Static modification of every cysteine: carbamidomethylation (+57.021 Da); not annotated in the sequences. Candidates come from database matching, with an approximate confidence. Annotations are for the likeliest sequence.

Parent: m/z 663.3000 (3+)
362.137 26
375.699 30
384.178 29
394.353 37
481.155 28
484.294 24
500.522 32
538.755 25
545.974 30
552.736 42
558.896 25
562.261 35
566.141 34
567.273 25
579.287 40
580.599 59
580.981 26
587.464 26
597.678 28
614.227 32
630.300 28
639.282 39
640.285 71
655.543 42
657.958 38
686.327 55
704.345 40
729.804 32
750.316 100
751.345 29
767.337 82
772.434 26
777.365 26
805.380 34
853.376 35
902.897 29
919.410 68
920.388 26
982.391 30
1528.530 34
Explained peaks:
384.178: y6++
552.736: b10-H2O++
639.282: y5+
750.316: y6-NH3+
767.337: y6+
805.380: b7+
920.388: b8+
Putative peptide: ADFKVDEDTTVQVDMM[+15.9949]K, probability 45%; ADFKVDEDTTVQVDM[+15.9949]MK, probability 45%
The peaks do not settle the modification site.

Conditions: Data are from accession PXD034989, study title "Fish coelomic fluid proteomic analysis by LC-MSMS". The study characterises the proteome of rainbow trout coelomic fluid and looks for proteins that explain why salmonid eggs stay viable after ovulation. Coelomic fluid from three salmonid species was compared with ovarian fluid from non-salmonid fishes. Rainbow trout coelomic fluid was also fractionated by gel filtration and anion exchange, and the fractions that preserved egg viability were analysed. Proteins were subjected to digestion with trypsin. Instrument = timsTOF Pro.